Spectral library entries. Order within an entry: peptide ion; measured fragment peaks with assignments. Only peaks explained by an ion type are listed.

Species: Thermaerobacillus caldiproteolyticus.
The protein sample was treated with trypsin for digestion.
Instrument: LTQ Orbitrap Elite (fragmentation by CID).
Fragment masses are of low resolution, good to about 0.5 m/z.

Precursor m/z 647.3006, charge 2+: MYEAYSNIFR
267.09 <459> (a2) / 295.05 <304> (b2) / 322.12 <269> (y2)
424.13 <347> (b3) / 435.42 <88> (y3) / 495.20 <401> (b4)
496.07 <46> (b4 13C) / 549.31 <245> (y4) / 550.33 <58> (y4 13C)
582.00 <123> (y9^2) / 636.36 <980> (y5) / 637.38 <224> (y5 13C)
638.54 <260> (parent-H2O^2) / 658.28 <86> (b5) / 727.22 <42> (b6-H2O)
745.22 <59> (b6) / 799.41 <997> (y6) / 800.43 <352> (y6 13C)
859.44 <41> (b7) / 870.49 <853> (y7) / 871.47 <242> (y7 13C)
955.40 <94> (b8-NH3) / 972.42 <143> (b8) / 973.57 <58> (b8 13C)
981.39 <49> (y8-H2O) / 982.40 <60> (y8-NH3) / 999.55 <999> (y8)
1000.52 <341> (y8 13C) / 1119.44 <65> (b9) / 1120.50 <49> (b9 13C)
1162.59 <110> (y9) / 1163.66 <54> (y9 13C)
Match confidence: secure

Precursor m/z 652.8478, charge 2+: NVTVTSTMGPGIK
186.01 <94> (a2) / 214.24 <181> (b2) / 297.10 <194> (b3-H2O)
315.10 <69> (b3) / 414.20 <230> (y4 or b4) / 471.42 <358> (y5)
472.49 <72> (y5 13C) / 497.30 <72> (b5-H2O) / 515.28 <116> (b5)
516.42 <36> (b5 13C) / 537.46 <89> (y11-H2O^2) / 546.27 <98> (y11^2)
602.39 <211> (y6) / 603.53 <86> (y6 13C) / 644.02 <651> (parent-H2O^2)
703.38 <189> (y7 or b7) / 790.42 <394> (y8) / 791.57 <105> (y8 13C)
816.36 <93> (b8-H2O) / 834.44 <166> (b8) / 835.63 <34> (b8 13C)
891.48 <999> (y9) / 892.47 <280> (y9 13C) / 990.50 <309> (y10)
991.55 <131> (y10 13C) / 1091.60 <867> (y11) / 1092.57 <324> (y11 13C)
1158.74 <134> (b12) / 1159.79 <70> (b12 13C)
Match confidence: secure